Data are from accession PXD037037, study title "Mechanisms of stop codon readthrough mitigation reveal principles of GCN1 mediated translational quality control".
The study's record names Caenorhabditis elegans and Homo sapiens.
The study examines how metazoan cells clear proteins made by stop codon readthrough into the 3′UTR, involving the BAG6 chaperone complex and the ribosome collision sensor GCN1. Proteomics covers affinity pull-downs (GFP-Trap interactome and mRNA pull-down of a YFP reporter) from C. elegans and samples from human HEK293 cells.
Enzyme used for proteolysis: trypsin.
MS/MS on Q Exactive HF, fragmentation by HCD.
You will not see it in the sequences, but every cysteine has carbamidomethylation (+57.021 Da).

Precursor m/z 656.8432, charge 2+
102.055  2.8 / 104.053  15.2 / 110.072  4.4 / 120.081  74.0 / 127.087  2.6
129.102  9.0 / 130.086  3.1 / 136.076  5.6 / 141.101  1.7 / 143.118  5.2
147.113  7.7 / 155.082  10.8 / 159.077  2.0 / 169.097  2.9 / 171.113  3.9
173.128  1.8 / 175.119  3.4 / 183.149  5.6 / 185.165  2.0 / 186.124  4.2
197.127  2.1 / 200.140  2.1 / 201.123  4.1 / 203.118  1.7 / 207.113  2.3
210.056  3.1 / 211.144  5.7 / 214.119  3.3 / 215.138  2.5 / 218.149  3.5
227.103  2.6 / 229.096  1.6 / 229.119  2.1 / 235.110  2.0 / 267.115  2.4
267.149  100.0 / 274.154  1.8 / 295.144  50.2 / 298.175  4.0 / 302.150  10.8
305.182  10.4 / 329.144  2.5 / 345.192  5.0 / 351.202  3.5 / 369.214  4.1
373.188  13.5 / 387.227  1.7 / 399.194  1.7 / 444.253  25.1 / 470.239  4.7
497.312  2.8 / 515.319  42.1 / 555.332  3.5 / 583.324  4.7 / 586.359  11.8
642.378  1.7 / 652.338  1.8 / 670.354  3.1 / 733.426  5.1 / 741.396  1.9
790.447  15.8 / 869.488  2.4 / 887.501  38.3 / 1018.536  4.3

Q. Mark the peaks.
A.
104.053: imm. M
120.081: imm. F
127.087: internal PG-CO
129.102: y1-H2O
130.086: y1-NH3
141.101: internal AP-CO
147.113: y1
155.082: internal PG
159.077: internal SA
169.097: internal AP
183.149: internal PL-CO
200.140: y2-H2O
201.123: y2-NH3
211.144: internal PL
218.149: y2
267.149: a2
295.144: b2
298.175: internal PLS
302.150: internal PGF
305.182: y3
369.214: internal APLS
373.188: internal PGFA
444.253: y9²⁺
470.239: internal PGFAP
497.312: y5-H2O
515.319: y5
583.324: internal PGFAPL
586.359: y6
733.426: y7
790.447: y8
869.488: y9-H2O
887.501: y9
1018.536: y10

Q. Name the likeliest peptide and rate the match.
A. FFMPGFAPLSAK (near certain, 99%)

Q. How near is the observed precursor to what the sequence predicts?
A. +2.5 ppm, based on a calculated m/z of 656.8416.

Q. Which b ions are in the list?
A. b2.